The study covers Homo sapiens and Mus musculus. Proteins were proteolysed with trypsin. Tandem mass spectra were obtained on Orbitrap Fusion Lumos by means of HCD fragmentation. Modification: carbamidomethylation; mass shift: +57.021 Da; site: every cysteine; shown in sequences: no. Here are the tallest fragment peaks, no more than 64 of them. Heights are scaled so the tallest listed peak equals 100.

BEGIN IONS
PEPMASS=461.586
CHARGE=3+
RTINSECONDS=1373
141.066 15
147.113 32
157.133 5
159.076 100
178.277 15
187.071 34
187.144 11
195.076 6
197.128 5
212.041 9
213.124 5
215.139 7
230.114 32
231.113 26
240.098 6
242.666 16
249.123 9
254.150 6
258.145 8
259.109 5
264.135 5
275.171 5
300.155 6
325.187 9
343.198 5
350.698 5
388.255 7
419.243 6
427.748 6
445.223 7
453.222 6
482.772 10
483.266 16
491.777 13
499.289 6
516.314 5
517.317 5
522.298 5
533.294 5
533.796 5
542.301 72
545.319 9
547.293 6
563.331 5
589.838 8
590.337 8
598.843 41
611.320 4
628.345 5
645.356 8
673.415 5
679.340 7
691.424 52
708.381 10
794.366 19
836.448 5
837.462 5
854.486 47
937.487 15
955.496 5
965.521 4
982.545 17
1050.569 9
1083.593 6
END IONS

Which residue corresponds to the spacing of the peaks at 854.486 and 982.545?
Subtraction gives 128.059, which matches the residue mass of glutamine (Q) (128.059).

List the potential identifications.
DALTQYPRYKK
Confidence: 0.99

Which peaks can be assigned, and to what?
{"147.11": "y1", "159.08": "a2", "187.07": "b2", "187.14": "LT-CO internal", "197.13": "LT-H2O internal", "215.14": "LT internal", "230.11": "TQ internal", "300.16": "b3", "325.19": "LTQ-H2O internal", "343.20": "LTQ internal", "427.75": "y6^2", "483.27": "y7-NH3^2", "491.78": "y7^2", "533.29": "y8-H2O^2", "533.80": "y8-H2O^2 iso1", "542.30": "y8^2", "545.32": "PRYK internal", "589.84": "y9-H2O^2", "590.34": "y9-H2O^2 iso1", "598.84": "y9^2", "691.42": "y5", "837.46": "y6-NH3", "854.49": "y6", "965.52": "y7-NH3", "982.55": "y7", "1083.59": "y8"}

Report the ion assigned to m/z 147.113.
Peak m/z 147.113 -> y1: the last residue (K), charge 1+.

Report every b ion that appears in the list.
b2 and b3.